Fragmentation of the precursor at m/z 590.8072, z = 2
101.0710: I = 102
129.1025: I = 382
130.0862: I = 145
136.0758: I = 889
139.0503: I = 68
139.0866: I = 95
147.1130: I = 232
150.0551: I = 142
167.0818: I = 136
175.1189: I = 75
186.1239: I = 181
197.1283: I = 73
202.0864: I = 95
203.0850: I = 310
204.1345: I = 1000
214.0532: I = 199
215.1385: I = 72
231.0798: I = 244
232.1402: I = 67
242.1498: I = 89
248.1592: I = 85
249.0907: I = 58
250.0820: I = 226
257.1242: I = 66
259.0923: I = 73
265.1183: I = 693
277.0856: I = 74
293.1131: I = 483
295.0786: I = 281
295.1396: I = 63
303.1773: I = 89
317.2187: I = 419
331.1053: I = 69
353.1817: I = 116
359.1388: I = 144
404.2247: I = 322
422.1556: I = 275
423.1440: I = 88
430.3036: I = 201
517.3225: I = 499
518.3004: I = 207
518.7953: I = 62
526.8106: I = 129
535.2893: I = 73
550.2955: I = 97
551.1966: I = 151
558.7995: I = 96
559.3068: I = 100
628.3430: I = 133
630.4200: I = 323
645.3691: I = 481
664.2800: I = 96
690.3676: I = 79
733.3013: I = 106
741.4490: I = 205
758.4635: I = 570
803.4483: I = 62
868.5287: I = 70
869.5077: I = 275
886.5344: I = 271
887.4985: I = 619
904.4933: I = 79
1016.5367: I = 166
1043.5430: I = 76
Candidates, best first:
1. M(+15.99)M(+15.99)QQLSLLGK, probability 0.99
PTMs: oxidation on M1 and oxidation on M2
Formula: C49H89N13O16S2
Calculated mass: 1179.5992 Da
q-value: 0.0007
Protein match: PTS system, glucose-like IIBC component (CD630_30890, Q184S5)
Organism: Clostridioides difficile
Measured neutral mass: 1179.600 Da
Order not shown by the fragments: none
Ions assigned:
101.0710: I = 102 <Q immonium>
129.1025: I = 382 <y1-H2O>
130.0862: I = 145 <y1-NH3>
136.0758: I = 889 <?>
139.0503: I = 68 <?>
139.0866: I = 95 <?>
147.1130: I = 232 <y1>
150.0551: I = 142 <?>
167.0818: I = 136 <?>
175.1189: I = 75 <?>
186.1239: I = 181 <y2-H2O>
197.1283: I = 73 <?>
202.0864: I = 95 <?>
203.0850: I = 310 <?>
204.1345: I = 1000 <y2>
214.0532: I = 199 <?>
215.1385: I = 72 <?>
231.0798: I = 244 <b2-CH4SO>
232.1402: I = 67 <?>
242.1498: I = 89 <?>
248.1592: I = 85 <?>
249.0907: I = 58 <?>
250.0820: I = 226 <?>
257.1242: I = 66 <?>
259.0923: I = 73 <?>
265.1183: I = 693 <?>
277.0856: I = 74 <?>
293.1131: I = 483 <?>
295.0786: I = 281 <b2>
295.1396: I = 63 <?>
303.1773: I = 89 <?>
317.2187: I = 419 <y3>
331.1053: I = 69 <?>
353.1817: I = 116 <?>
359.1388: I = 144 <b3-CH4SO>
404.2247: I = 322 <?>
422.1556: I = 275 <?>
423.1440: I = 88 <?>
430.3036: I = 201 <y4>
517.3225: I = 499 <?>
518.3004: I = 207 <?>
518.7953: I = 62 <?>
526.8106: I = 129 <?>
535.2893: I = 73 <?>
550.2955: I = 97 <?>
551.1966: I = 151 <b4>
558.7995: I = 96 <?>
559.3068: I = 100 <?>
628.3430: I = 133 <?>
630.4200: I = 323 <y6>
645.3691: I = 481 <?>
664.2800: I = 96 <b5>
690.3676: I = 79 <?>
733.3013: I = 106 <b6-H2O>
741.4490: I = 205 <y7-NH3>
758.4635: I = 570 <?>
803.4483: I = 62 <?>
868.5287: I = 70 <y8-H2O>
869.5077: I = 275 <y8-NH3>
886.5344: I = 271 <y8>
887.4985: I = 619 <?>
904.4933: I = 79 <?>
1016.5367: I = 166 <y9-NH3>
1043.5430: I = 76 <?>
Another precursor seems to contribute: YEELQITAGR, 2+, precursor 590.30. Ions: y1 175.12, y2 232.14, b2 293.11, y3 303.18, y4 404.22, b3 422.16, y6 645.37, y8 887.50

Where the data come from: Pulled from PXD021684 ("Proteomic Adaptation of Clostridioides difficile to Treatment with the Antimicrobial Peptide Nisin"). The sample is from Clostridioides difficile 630. Sonication lysis, membrane enrichment by ultracentrifugation with high-salt/carbonate washes, cytosolic supernatant; SDS-PAGE, lanes cut into slices, in-gel trypsin digestion; nanoLC C18 80 min gradient; cytosol on LTQ Orbitrap XL top5, membrane on Q Exactive top10. The sample: strain: 630Δerm; genotype: wild type; material: cells; medium: brain heart infusion; treatment: none (control, before nisin); time: 0 min; extract: membrane fraction; method: Q Exactive, top10 DDA. Digest: trypsin. Fragmentation used: HCD.